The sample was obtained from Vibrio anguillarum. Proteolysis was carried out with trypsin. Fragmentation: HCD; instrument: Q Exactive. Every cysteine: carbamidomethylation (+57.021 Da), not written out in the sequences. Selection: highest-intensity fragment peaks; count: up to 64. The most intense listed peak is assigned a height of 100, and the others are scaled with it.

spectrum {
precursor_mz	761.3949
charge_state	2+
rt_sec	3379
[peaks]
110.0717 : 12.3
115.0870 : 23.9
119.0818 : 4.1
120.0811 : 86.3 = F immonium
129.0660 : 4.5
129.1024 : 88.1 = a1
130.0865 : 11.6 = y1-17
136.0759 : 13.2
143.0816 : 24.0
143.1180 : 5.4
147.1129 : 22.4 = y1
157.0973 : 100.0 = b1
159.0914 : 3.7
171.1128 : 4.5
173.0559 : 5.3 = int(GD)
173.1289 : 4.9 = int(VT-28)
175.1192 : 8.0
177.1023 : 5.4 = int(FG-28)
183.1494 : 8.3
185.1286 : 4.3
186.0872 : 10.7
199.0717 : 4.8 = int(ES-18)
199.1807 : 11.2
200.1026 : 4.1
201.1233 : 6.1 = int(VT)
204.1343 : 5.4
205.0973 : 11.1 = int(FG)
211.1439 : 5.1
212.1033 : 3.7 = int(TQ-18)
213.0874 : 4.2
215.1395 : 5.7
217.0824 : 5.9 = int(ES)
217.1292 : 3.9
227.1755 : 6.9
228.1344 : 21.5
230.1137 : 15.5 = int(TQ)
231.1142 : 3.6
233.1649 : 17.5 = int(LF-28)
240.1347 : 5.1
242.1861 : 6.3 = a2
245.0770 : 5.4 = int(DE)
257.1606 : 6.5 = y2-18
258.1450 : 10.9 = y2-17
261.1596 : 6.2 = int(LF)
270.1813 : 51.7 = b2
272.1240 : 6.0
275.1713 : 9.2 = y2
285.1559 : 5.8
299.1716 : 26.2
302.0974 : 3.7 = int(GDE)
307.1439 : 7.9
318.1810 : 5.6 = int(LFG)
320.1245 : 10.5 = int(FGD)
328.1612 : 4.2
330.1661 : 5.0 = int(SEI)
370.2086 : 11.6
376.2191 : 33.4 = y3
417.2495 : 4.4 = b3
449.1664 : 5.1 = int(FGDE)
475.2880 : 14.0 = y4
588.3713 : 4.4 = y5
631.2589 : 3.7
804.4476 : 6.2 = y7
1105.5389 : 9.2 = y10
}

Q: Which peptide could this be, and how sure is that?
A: [Carbamyl]-LLFGDESEIVTQK
Probability correct: 90%

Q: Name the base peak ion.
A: For m/z 157.0973, the assignment is b1: the first residue (L), charge 1+.

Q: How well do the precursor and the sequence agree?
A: theoretical_mz=761.3934; error=+2.0 ppm.